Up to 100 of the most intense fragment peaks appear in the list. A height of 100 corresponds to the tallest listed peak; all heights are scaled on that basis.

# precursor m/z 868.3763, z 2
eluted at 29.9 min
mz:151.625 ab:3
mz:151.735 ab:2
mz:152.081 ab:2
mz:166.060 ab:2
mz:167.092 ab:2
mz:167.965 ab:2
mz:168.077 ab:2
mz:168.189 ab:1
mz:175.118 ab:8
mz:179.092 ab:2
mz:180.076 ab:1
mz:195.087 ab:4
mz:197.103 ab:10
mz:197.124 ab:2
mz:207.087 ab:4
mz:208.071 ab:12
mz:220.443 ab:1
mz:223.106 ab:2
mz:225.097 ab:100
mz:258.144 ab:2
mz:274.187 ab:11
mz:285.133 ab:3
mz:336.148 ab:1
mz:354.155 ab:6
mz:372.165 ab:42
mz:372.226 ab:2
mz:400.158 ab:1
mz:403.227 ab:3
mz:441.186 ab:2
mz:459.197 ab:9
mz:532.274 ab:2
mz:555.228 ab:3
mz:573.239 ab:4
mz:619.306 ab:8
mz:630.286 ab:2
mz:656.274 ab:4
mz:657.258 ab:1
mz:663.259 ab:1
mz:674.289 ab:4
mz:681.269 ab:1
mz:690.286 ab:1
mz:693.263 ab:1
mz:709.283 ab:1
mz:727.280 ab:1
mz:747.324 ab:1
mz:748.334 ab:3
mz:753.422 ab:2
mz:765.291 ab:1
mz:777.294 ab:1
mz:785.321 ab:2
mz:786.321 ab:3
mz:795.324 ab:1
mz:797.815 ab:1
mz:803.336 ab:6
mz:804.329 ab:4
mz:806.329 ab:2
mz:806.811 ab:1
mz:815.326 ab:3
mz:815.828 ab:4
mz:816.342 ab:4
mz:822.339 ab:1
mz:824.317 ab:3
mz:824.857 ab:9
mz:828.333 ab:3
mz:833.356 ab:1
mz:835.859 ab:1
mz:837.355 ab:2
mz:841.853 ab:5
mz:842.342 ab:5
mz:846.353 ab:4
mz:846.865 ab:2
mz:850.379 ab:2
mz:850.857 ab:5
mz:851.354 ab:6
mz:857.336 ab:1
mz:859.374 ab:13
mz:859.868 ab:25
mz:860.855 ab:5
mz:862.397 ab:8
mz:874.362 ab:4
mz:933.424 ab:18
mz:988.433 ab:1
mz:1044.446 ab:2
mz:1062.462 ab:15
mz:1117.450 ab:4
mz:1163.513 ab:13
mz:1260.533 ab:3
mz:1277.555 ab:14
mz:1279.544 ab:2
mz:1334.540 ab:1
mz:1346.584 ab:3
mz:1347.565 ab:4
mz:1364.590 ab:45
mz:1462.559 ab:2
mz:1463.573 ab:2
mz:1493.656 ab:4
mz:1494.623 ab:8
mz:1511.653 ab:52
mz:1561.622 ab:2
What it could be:
- SHFSNTEANESEEVR (99%)
Modifications: none
Chemical formula: C70H106N22O30
Calculated monoisotopic mass: 1734.7445 Da
Explained intensity: 80%
Measured neutral mass: 1734.738 Da
Peaks accounted for:
y1 175.118
y2 274.187
y3 403.227
y4 532.274
y5 619.306
y6 748.334
y7 862.397
y8 933.424
y9 1062.462
y10 1163.513
y11 1277.555
y12 1364.590
y13 1511.653
y14²⁺ 824.857
b2 225.097
b3 372.165
b4 459.197
b5 573.239
b6 674.289
b7 803.336
b8 874.362
b10 1117.450
b13 1462.559
b14 1561.622
y9-H2O 1044.446
y11-NH3 1260.533
y11-H2O²⁺ 630.286
y12-H2O 1346.584
y12-NH3 1347.565
y13-H2O 1493.656
y13-NH3 1494.623
y13-H2O²⁺ 747.324
y14-NH3²⁺ 816.342
b2-H2O 207.087
b3-H2O 354.155
b4-H2O 441.186
b5-H2O 555.228
b6-H2O 656.274
b6-NH3 657.258
b7-H2O 785.321
b8-NH3 857.336
a2 197.103
parent-H2O²⁺ 859.374
parent-NH3²⁺ 859.868
HF internal 285.133
b13 iso1 1463.573

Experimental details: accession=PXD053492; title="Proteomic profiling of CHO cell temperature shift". The sample analysed here came from Cricetulus griseus. Protease for the digest: trypsin. Data were collected with HCD fragmentation on Orbitrap Eclipse.